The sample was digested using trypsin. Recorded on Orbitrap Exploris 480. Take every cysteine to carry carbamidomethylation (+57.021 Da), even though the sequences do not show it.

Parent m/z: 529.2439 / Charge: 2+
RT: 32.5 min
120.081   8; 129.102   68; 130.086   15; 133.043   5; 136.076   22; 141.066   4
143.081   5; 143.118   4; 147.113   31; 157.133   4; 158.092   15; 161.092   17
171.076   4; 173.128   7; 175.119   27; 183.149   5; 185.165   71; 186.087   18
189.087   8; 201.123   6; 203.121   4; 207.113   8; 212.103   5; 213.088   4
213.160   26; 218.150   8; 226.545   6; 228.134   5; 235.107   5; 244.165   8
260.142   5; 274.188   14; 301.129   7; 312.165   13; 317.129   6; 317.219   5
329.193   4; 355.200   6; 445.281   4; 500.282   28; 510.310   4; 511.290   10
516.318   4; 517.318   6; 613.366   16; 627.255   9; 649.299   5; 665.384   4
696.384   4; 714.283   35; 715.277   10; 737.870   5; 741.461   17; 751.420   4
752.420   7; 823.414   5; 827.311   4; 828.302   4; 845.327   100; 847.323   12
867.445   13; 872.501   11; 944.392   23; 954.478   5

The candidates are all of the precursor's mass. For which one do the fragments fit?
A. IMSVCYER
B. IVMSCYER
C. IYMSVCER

B (IVMSCYER).

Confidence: 0.99
Ion assignments:
175.119: y1
627.255: y4
714.283: y5
845.327: y6
944.392: y7
213.160: b2
158.092: y1-17
827.311: y6-18
828.302: y6-17
185.165: a2
133.043: immonium C(cam)
136.076: immonium Y